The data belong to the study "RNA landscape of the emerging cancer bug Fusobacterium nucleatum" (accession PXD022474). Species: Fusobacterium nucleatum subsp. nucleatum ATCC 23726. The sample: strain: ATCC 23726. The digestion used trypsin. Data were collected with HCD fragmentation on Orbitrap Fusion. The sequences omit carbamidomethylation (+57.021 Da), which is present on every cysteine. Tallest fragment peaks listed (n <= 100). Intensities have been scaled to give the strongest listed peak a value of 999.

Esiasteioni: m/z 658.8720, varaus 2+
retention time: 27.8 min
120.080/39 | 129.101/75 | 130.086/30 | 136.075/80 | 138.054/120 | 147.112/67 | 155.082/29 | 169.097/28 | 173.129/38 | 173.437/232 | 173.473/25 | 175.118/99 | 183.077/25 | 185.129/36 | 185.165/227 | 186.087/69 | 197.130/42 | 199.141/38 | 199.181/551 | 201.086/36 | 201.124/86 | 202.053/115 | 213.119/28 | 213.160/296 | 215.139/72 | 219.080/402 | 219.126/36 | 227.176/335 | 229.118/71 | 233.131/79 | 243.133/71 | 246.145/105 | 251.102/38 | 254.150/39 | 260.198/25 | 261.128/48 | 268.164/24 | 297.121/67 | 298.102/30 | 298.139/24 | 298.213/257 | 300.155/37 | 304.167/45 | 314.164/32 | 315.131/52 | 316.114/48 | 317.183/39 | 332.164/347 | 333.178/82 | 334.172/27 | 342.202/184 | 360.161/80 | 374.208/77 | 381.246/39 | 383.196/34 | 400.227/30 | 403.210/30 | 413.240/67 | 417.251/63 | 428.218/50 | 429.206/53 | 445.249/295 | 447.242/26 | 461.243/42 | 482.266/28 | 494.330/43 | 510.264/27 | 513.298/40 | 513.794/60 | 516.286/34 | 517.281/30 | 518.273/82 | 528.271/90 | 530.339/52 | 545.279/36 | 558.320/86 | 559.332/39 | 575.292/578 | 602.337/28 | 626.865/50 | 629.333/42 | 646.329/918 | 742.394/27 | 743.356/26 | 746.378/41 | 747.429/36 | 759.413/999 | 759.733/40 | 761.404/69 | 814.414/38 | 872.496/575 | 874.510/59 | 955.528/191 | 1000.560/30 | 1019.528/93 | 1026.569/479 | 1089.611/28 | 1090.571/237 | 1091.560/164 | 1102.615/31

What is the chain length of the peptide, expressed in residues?
Length: 13 residues.

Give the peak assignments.
175.118 [y1+]; 461.243 [y4+]; 518.273 [y5+]; 575.292 [y6+]; 646.329 [y7+]; 759.413 [y8+]; 872.496 [y9+]; 1019.528 [y10+]; 510.264 [y10++]; 1090.571 [y11+]; 602.337 [y12++]; 227.176 [b2+]; 298.213 [b3+]; 445.249 [b4+]; 742.394 [y8-NH3+]; 955.528 [y10-CH4SO+]; 1026.569 [y11-CH4SO+]; 199.181 [a2+]; 417.251 [a4+]; 185.129 [int IA]; 186.087 [int GQ]; 219.080 [int AM[Oxidation]]; 233.131 [int M[Oxidation]I-CO]; 261.128 [int M[Oxidation]I]; 332.164 [int IAM[Oxidation]]; 374.208 [int M[Oxidation]IL]

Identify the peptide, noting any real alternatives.
1. IIAM[Oxidation]ILAGGQGTR	0.99